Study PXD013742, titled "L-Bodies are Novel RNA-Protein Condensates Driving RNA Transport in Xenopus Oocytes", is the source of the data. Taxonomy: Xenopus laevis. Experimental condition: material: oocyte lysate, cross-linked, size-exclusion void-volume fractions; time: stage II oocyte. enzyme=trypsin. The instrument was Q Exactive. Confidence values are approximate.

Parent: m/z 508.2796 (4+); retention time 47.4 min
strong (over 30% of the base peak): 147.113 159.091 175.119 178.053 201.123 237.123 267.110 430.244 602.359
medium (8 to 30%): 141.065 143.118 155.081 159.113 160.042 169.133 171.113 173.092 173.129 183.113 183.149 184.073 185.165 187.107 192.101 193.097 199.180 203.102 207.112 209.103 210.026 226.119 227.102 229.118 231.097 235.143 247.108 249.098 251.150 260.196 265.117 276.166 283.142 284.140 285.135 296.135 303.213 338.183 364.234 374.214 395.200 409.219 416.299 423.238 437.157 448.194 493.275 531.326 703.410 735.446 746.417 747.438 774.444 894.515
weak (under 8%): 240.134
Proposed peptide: LIHELASVYTEATADIKR (secure, 99%)
Modifications: none
Mass error: +2.4 ppm
Source protein: Symplekin (sympk, Q7ZYV9)
Protein's organism: Xenopus laevis
Neutral mass: 2029.089 Da
Order not fixed by the main ion series: L1-H3, L5-E11
Peaks accounted for: 175.119 -> y(1); 199.180 -> a(2); 235.143 -> y(6)³⁺; 303.213 -> y(2); 364.234 -> b(3); 416.299 -> y(3); 493.275 -> b(4); 531.326 -> y(4); 602.359 -> y(5); 703.410 -> y(6); 746.417 -> b(7)-H2O; 774.444 -> y(7)